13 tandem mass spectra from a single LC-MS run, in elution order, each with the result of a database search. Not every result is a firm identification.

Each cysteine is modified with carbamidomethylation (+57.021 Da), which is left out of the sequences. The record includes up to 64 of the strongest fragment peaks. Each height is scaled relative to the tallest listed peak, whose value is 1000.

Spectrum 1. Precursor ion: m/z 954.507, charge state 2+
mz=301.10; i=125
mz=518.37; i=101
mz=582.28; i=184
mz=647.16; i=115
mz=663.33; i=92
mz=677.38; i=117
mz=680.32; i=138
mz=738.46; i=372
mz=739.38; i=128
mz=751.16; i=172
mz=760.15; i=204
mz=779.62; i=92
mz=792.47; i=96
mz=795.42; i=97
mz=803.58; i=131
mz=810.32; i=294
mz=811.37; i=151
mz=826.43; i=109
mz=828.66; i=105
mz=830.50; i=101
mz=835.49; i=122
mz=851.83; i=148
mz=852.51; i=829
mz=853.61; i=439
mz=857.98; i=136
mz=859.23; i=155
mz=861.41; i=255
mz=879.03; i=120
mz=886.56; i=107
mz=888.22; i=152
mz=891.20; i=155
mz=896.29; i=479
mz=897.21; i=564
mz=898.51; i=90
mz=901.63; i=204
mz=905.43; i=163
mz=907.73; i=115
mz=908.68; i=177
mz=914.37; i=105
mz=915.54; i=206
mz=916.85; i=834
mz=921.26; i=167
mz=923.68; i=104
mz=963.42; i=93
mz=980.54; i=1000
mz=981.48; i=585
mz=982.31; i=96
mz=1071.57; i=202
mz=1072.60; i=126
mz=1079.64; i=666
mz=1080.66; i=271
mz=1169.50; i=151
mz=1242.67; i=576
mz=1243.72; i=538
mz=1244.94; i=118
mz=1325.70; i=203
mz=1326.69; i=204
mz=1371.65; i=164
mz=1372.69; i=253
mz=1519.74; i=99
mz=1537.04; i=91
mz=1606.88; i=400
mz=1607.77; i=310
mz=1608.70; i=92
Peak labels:
y3: 301.10
y6: 582.28
b6-H2O: 647.16
b11++: 663.33
y7: 738.46
y7 13C: 739.38
y13++: 760.15
b7-H2O: 810.32
b7-H2O 13C: 811.37
y8-NH3: 835.49
y8: 852.51
y8 13C: 853.61
y16++: 896.29
y9: 980.54
y9 13C: 981.48
y10: 1079.64
y10 13C: 1080.66
b10: 1169.50
y11: 1242.67
y11 13C: 1243.72
b11: 1325.70
b11 13C: 1326.69
y12: 1371.65
b14: 1606.88
b14 13C: 1607.77
ID: DATTFEYVKNRPLAPKG with an M+1 precursor (0.99)
Modifications: none
Chemical formula: C86H135N23O26
Intensity explained: 57%
Taxon: Schizosaccharomyces pombe
Neutral mass: 1906.999 Da (M+1 peak)
Order taken from the database: A2-T4, P12-A14, P15-G17

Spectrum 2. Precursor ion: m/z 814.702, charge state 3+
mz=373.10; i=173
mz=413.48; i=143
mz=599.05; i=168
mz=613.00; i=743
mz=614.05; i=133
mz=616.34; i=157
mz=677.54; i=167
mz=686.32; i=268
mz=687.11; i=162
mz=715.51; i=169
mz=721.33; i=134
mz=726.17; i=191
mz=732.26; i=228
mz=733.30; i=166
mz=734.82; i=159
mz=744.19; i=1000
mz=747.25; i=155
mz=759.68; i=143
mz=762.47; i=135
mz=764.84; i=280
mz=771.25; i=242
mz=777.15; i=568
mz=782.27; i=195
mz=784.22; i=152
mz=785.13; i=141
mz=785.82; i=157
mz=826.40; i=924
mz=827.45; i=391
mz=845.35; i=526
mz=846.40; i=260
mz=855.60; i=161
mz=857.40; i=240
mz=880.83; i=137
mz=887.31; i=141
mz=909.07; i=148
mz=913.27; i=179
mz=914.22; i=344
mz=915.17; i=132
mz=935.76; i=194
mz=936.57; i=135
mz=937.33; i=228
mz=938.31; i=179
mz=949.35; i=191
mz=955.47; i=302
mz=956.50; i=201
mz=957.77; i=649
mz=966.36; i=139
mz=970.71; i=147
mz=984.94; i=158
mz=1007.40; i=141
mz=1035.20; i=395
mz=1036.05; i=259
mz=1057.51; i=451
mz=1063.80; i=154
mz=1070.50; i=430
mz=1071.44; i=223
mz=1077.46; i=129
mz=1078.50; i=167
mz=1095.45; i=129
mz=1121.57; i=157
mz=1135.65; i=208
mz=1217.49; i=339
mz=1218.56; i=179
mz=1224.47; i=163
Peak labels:
y3: 373.10
b11++: 613.00
y5: 616.34
b12++: 686.32
b7: 732.26
b13-H2O++: 734.82
b13++: 744.19
y7: 826.40
y7 13C: 827.45
b8: 845.35
b8 13C: 846.40
y14++: 855.60
y8: 955.47
y8 13C: 956.50
b17++: 970.71
b18++: 1035.20
y18++: 1063.80
y9: 1070.50
y9 13C: 1071.44
b10-H2O: 1077.46
b10: 1095.45
y10: 1217.49
y10 13C: 1218.56
b11: 1224.47
ID: DEAAHHAISYEFDEPINEPEK with an M+1 precursor (0.99)
Modifications: none
Chemical formula: C107H153N27O39
Intensity explained: 49%
Taxon: Schizosaccharomyces pombe
Neutral mass: 2441.084 Da (M+1 peak)
Order taken from the database: D1-A3, A4-A7, S9-Y10, P15-I16, P19-K21

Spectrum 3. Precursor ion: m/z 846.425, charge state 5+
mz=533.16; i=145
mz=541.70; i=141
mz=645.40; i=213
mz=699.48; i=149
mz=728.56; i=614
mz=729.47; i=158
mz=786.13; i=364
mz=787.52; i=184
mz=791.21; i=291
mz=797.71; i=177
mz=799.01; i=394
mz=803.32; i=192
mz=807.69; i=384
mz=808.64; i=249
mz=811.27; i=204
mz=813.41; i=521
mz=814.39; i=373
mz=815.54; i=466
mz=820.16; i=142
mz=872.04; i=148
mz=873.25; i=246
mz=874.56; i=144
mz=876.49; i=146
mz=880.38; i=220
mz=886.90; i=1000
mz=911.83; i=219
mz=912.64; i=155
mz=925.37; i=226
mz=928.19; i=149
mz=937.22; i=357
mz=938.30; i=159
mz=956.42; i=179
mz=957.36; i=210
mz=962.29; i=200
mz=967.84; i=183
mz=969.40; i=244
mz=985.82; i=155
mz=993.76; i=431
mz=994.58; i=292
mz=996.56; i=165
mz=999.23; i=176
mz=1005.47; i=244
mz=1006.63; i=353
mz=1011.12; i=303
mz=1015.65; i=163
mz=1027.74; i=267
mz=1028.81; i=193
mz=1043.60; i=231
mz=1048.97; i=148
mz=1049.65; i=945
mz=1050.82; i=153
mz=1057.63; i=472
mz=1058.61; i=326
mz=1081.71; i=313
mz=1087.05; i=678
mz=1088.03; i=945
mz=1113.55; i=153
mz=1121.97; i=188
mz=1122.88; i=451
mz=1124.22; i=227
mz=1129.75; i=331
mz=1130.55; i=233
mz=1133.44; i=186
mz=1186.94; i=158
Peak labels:
y5: 645.40
b12++ or b6: 728.56
b13++ or b20+++: 786.13
y14++: 937.22
b8: 969.40
y24+++: 1011.12
b18++: 1057.63
y26+++: 1087.05
y17++ or b19++: 1121.97
y27+++: 1129.75
ID: DRITQNIKIDEEDSQAKEKLEEFKKRCSYYRGSY with an M+1 precursor (0.95)
Modifications: only the fixed ones
Chemical formula: C182H288N52O62S
Intensity explained: 20%
Taxon: Schizosaccharomyces pombe
Neutral mass: 4227.089 Da (M+1 peak)
Order taken from the database: D1-I7, I9-D10, E11-E18, K19-L20, E21-Y29, Y30-Y34

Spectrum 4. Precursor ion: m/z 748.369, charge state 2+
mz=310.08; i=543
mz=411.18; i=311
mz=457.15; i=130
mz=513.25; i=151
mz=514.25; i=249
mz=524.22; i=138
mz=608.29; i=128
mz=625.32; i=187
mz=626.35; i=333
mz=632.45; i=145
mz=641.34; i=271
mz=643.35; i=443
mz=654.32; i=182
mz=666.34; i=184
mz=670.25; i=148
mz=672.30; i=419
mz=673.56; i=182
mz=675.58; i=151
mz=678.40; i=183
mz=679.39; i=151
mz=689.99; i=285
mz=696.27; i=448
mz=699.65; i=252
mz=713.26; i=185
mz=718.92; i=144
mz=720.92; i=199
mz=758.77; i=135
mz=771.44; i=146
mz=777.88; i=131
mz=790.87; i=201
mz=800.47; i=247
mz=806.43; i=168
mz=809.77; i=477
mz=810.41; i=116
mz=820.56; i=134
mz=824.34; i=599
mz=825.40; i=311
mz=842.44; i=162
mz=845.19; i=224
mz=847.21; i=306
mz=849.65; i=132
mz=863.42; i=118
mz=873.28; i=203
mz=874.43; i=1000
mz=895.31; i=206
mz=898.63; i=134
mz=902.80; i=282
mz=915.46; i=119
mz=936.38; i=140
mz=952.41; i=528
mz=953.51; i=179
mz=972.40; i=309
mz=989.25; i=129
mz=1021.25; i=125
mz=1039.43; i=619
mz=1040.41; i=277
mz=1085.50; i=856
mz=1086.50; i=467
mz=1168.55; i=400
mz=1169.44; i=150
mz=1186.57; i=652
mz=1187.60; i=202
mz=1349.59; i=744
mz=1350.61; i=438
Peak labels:
y2: 310.08
y3: 411.18
b4: 457.15
y4: 524.22
y12++: 641.34
b7-H2O: 654.32
b7: 672.30
y6: 696.27
b8: 800.47
y7: 824.34
y7 13C: 825.40
y8: 895.31
b9: 915.46
y9: 952.41
y9 13C: 953.51
b10: 972.40
y10: 1039.43
y10 13C: 1040.41
b11: 1085.50
b11 13C: 1086.50
y11: 1168.55
y11 13C: 1169.44
b12: 1186.57
b12 13C: 1187.60
b13: 1349.59
b13 13C: 1350.61
ID: DVLESGAKN[+0.9840]GITYQ (0.99)
Modifications: deamidation on N9
Chemical formula: C64H102N16O25
Intensity explained: 54%
Taxon: Schizosaccharomyces pombe
Neutral mass: 1494.723 Da
Order taken from the database: D1-V2

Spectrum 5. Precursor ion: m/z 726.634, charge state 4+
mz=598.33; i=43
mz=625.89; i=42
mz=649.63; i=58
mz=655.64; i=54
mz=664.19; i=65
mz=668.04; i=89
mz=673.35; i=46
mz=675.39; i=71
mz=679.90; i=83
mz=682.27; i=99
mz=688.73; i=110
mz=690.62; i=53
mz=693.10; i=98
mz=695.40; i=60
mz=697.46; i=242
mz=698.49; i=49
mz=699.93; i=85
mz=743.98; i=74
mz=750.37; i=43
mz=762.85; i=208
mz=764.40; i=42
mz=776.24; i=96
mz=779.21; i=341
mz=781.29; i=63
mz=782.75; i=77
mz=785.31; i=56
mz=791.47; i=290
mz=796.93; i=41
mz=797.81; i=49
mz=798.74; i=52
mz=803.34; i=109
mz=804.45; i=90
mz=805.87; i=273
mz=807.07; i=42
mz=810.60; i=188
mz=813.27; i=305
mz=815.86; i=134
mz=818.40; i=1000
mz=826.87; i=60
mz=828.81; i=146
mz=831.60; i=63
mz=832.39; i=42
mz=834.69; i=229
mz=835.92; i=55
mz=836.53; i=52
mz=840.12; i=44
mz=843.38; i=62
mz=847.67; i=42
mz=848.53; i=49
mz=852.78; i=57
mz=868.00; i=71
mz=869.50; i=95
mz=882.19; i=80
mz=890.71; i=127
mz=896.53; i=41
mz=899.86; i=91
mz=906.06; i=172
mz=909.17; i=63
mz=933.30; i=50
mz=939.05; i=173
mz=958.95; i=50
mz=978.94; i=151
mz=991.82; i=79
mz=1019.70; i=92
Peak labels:
b13++: 697.46
ID: DAAVKWSHGNTLLAKAAGTASEYKATAVA with an M+1 precursor (0.85)
Modifications: none
Chemical formula: C128H204N36O41
Intensity explained: 3%
Taxon: Schizosaccharomyces pombe
Neutral mass: 2902.507 Da (M+1 peak)
Order taken from the database: D1-L13, A14-A29

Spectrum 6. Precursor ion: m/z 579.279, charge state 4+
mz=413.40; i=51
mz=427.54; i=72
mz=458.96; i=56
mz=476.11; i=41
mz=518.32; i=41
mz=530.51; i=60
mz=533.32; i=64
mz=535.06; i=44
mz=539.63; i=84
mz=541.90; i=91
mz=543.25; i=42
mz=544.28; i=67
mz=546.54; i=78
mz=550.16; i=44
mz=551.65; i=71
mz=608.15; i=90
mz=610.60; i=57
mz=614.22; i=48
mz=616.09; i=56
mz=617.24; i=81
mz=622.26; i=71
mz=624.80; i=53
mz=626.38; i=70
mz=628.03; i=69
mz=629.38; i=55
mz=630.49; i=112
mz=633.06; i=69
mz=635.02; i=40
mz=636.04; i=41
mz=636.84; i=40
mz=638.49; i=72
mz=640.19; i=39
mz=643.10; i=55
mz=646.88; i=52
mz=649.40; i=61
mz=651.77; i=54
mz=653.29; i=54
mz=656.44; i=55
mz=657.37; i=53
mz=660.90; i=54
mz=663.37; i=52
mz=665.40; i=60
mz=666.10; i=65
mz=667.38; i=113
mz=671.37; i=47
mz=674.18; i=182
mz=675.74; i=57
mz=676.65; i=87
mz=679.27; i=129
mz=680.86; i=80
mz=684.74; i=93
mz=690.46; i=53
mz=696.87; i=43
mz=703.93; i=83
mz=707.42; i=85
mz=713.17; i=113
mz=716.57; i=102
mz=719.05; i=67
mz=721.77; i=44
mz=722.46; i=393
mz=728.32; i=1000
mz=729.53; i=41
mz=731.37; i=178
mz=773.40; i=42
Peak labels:
y11++: 617.24
b5: 667.38
y12++: 674.18
b18+++: 728.32
y7: 731.37
ID: DWHEVWNNSEERKAISAEL with an M+1 precursor (0.90)
Modifications: none
Chemical formula: C101H149N29O34
Intensity explained: 28%
Taxon: Schizosaccharomyces pombe
Neutral mass: 2313.087 Da (M+1 peak)
Order taken from the database: D1-V5, W6-N7, S9-R12, K13-E18

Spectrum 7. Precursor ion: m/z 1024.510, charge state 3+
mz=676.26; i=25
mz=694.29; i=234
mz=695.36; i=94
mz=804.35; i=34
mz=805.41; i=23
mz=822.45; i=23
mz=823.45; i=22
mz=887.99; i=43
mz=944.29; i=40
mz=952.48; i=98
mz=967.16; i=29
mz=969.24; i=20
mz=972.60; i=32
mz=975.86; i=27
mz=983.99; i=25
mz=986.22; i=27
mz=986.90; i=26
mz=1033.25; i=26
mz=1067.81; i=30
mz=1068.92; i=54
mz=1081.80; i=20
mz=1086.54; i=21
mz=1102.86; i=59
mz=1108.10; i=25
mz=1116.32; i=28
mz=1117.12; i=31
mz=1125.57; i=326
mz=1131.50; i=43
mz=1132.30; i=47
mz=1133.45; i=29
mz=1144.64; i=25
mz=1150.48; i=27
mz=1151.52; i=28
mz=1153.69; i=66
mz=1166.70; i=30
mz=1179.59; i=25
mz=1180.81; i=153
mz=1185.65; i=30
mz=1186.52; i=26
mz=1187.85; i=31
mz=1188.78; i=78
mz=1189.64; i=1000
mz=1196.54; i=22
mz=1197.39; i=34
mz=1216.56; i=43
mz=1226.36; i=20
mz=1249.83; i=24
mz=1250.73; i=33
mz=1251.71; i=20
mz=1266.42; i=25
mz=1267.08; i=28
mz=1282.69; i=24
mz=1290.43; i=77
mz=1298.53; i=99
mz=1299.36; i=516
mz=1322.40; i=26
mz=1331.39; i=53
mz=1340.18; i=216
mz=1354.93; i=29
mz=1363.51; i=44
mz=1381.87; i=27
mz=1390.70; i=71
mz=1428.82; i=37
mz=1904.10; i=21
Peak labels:
y7-H2O: 676.26
y7: 694.29
y7 13C: 695.36
y8-H2O: 804.35
y8: 822.45
y25+++: 952.48
y17++: 972.60
y19++: 1086.54
b19++: 1125.57
b20-H2O++: 1180.81
b20++: 1189.64
y22++: 1250.73
y23++: 1299.36
b23++: 1340.18
b24++: 1390.70
ID: DTEEPEAQLN[+0.9840]PKRKIWEAIQPGFTSGE (0.80); else DTEEPEAQ[+0.9840]LNPKRKIWEAIQPGFTSGE (0.10)
Taxon: Schizosaccharomyces pombe
Neutral mass: 3070.508 Da

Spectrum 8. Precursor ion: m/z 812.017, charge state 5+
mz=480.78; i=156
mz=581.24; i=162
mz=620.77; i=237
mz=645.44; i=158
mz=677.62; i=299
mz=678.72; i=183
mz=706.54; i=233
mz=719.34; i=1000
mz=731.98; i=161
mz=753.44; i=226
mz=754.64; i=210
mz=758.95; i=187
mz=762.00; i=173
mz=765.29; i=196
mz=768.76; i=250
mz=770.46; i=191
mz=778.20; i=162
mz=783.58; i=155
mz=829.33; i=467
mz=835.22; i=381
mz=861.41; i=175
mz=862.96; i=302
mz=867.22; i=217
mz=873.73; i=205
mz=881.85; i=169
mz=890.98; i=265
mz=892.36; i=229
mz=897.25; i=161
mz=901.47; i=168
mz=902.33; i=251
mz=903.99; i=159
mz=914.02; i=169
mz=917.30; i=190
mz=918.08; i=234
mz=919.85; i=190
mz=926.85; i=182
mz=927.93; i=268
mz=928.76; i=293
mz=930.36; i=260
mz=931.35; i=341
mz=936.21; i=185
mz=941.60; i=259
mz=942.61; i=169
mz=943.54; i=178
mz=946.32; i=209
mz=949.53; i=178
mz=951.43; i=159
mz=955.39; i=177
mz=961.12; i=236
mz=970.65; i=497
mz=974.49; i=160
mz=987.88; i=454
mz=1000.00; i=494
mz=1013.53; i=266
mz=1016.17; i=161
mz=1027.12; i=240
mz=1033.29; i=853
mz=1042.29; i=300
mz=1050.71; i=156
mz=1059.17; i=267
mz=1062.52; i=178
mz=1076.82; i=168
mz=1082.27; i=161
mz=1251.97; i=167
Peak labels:
b7++: 480.78
b11++: 731.98
y8: 835.22
y18++: 941.60
y9: 949.53
y28+++: 1000.00
y20++: 1013.53
y21++: 1042.29
b17++: 1059.17
y10: 1062.52
ID: DYLRQHFVSCRPWNLGSGTGSTVFQVLNAFSKAVGR with an M+1 precursor (0.98)
Modifications: only the fixed ones
Chemical formula: C181H276N54O51S
Intensity explained: 17%
Taxon: Schizosaccharomyces pombe
Neutral mass: 4055.049 Da (M+1 peak)
Order taken from the database: D1-F7, S9-R11, P12-L15, T19-V26, A29-R36

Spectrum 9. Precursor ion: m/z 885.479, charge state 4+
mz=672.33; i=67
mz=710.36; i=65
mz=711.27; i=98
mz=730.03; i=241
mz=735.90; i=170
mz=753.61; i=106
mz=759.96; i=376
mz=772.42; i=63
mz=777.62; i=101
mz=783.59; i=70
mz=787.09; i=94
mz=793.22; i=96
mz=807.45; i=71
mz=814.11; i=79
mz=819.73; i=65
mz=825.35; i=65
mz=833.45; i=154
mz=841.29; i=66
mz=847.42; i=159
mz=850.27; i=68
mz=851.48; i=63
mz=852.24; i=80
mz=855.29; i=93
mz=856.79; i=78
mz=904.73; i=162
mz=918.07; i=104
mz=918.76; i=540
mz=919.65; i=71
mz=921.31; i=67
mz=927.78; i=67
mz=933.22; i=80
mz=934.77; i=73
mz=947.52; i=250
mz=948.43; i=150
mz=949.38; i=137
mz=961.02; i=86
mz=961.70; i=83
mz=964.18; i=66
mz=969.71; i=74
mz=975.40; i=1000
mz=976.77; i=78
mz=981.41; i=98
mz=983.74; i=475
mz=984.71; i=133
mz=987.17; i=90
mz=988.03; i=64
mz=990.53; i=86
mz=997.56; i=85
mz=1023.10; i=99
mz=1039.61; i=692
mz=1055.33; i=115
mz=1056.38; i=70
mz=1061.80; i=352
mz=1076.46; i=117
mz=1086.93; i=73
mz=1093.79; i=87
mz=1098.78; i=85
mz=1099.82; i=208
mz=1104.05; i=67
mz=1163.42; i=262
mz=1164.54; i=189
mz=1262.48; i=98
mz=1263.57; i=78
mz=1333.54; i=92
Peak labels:
y6: 672.33
b12++: 710.36
b19+++: 735.90
b13++: 759.96
b14++: 833.45
b16++: 918.76
y9: 947.52
y9 13C: 948.43
b17++: 975.40
b28+++: 1023.10
y10: 1076.46
y11: 1163.42
y11 13C: 1164.54
y12: 1262.48
y12 13C: 1263.57
y13: 1333.54
ID: DLNNAREISRHIVFAVLKQAVSEGMSTVDLPK with an M+1 precursor (0.90)
Modifications: none
Chemical formula: C154H257N45O48S
Intensity explained: 39%
Taxon: Schizosaccharomyces pombe
Neutral mass: 3537.887 Da (M+1 peak)
Order taken from the database: D1-I12, A15-V16, K18-Q19, G24-S26, T27-V28, D29-K32

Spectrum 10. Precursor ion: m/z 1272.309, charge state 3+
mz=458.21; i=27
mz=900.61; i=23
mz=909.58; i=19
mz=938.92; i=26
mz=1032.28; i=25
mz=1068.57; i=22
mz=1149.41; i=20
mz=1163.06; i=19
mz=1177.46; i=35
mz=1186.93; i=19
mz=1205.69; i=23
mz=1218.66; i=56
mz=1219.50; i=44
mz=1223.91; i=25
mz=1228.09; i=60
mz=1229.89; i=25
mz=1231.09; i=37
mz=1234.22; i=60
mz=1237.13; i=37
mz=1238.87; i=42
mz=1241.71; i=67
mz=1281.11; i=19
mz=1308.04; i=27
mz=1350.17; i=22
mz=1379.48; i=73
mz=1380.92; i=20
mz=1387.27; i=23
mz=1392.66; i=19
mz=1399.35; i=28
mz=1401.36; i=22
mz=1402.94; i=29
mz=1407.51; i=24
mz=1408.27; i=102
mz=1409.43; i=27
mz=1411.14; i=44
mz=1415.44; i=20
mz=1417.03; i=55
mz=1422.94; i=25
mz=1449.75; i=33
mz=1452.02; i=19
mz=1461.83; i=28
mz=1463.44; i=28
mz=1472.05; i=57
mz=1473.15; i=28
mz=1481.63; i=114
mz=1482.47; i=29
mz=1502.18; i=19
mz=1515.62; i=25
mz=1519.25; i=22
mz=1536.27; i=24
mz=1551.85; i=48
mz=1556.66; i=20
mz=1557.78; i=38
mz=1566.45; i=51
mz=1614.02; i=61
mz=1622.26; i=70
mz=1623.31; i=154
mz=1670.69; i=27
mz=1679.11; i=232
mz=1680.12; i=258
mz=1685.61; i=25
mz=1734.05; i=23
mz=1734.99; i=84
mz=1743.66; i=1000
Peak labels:
y4: 458.21
b15: 1481.63
b15 13C: 1482.47
b32++: 1622.26
y31++: 1623.31
b33++: 1679.11
ID: DGDKGPNTGGMGCYAPTPVASPKLLETVQSTIIQPTI with an M+1 precursor (0.55); else DGDKGPN[+0.9840]TGGMGCYAPTPVASPKLLETVQSTIIQPTI (0.30)
Deamidation and a 13C precursor both add about 1 Da.
Taxon: Schizosaccharomyces pombe
Neutral mass: 3813.905 Da (M+1 peak)

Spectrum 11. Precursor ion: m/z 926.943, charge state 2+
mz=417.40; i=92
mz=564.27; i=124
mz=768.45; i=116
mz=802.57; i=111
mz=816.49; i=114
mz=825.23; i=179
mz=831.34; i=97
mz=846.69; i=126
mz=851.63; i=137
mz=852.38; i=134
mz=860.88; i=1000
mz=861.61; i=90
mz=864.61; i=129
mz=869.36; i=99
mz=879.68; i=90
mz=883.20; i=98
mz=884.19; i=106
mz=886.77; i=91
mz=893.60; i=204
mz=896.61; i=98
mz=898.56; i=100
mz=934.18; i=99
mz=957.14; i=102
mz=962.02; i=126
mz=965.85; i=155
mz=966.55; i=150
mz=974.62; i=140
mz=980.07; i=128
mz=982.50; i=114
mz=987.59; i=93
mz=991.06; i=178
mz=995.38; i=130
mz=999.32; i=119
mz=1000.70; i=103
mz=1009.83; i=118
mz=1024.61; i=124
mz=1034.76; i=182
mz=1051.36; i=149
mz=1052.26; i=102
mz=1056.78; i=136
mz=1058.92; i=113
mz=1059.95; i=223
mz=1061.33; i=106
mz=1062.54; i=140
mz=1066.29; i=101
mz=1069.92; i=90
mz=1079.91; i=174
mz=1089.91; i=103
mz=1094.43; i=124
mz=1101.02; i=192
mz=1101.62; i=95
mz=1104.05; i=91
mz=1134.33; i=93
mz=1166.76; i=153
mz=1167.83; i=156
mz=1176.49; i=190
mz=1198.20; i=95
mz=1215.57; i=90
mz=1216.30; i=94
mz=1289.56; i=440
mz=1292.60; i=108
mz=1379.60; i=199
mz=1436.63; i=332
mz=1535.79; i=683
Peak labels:
y5: 564.27
b16++: 860.88
y16++: 869.36
b11: 1176.49
b12: 1289.56
y11: 1292.60
y12: 1379.60
b13: 1436.63
b14: 1535.79
ID: DASSLSN[+0.9840]GWKELFVNAN (0.98)
Modifications: deamidation on N7
Chemical formula: C81H121N21O29
Intensity explained: 32%
Taxon: Schizosaccharomyces pombe
Neutral mass: 1851.871 Da
Order taken from the database: A2-L5, N7-E11, N15-A16

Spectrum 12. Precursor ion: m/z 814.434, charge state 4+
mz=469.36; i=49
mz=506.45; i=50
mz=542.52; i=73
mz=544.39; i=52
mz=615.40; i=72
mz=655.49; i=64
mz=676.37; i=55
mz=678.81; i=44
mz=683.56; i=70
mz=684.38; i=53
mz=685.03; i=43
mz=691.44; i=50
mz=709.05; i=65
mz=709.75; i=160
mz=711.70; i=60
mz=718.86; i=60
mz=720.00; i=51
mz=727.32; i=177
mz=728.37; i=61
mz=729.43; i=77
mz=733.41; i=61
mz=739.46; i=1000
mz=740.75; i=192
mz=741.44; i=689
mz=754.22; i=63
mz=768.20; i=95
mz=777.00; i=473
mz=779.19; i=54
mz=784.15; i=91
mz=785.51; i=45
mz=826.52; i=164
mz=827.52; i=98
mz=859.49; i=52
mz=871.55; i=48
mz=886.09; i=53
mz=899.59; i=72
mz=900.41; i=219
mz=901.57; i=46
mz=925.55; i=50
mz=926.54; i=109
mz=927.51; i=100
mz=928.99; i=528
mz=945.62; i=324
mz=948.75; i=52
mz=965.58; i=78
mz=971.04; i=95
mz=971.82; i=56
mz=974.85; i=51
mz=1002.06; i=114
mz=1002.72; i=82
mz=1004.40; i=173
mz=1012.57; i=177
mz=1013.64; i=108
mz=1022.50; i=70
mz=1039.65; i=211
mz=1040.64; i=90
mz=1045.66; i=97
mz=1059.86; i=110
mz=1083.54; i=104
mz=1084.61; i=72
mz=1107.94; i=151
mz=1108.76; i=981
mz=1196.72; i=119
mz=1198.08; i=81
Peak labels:
y5: 655.49
y20+++: 739.46
y21+++: 777.00
y15++: 871.55
y16++ or b25+++: 900.41
b8: 926.54
y17++: 928.99
y8-H2O: 965.58
y26+++: 971.04
y18++: 1002.06
b9: 1039.65
b9 13C: 1040.64
b20-H2O++: 1045.66
y19++: 1059.86
y20++: 1107.94
ID: DEVQKVLNLPDFGGANVTIPYKLSVMKFM with an M+1 precursor (0.80); else DEVQKVLNLPDFGGAN[+0.9840]VTIPYKLSVMKFM (0.10)
Deamidation and a 13C precursor both add about 1 Da.
Taxon: Schizosaccharomyces pombe
Neutral mass: 3253.707 Da (M+1 peak)

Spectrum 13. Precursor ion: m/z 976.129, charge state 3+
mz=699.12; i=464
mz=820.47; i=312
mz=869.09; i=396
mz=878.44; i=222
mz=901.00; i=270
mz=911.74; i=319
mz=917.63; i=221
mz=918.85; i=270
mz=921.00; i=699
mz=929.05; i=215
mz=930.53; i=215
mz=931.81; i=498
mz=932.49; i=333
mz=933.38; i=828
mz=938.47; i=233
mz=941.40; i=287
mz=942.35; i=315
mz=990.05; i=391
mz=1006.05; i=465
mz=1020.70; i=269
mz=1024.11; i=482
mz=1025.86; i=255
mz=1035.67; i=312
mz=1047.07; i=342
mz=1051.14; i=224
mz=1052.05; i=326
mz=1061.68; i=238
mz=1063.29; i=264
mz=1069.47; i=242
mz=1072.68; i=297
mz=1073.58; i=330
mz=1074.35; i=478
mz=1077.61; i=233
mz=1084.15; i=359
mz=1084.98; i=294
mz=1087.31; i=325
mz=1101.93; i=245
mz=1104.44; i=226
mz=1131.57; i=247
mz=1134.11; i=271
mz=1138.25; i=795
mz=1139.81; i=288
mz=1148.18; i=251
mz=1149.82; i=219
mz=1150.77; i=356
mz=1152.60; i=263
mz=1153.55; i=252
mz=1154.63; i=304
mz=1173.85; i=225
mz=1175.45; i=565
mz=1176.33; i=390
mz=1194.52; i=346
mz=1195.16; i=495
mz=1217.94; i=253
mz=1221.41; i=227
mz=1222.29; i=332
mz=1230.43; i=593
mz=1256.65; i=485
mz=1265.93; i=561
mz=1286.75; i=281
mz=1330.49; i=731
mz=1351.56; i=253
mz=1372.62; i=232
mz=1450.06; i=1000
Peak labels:
b7: 878.44
b24+++: 921.00
y10-H2O: 1069.47
b18++ or y19-H2O++: 1072.68
y10: 1087.31
b19++: 1138.25
b20++: 1194.52
b21++: 1230.43
b22++: 1265.93
b23++: 1330.49
ID: DLSWYVNKTDSEPFRFGTMIAAETF with an M+1 precursor (0.65); else DLSWYVN[+0.9840]KTDSEPFRFGTMIAAETF (0.20)
Deamidation and a 13C precursor both add about 1 Da.
Taxon: Schizosaccharomyces pombe
Neutral mass: 2925.365 Da (M+1 peak)

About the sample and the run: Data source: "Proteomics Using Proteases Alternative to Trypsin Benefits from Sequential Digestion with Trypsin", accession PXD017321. Taxonomy: Schizosaccharomyces pombe OY26. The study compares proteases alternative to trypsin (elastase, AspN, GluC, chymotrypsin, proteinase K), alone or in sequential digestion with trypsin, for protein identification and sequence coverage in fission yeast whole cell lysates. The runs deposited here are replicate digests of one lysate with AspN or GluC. Experimental condition: strain: oy26; material: whole cell lysate; extract: in-gel digest with AspN. Enzyme used for proteolysis: Asp-N. Instrument: LTQ Orbitrap Elite (fragmentation by CID). Fragment tolerance: 0.5 m/z.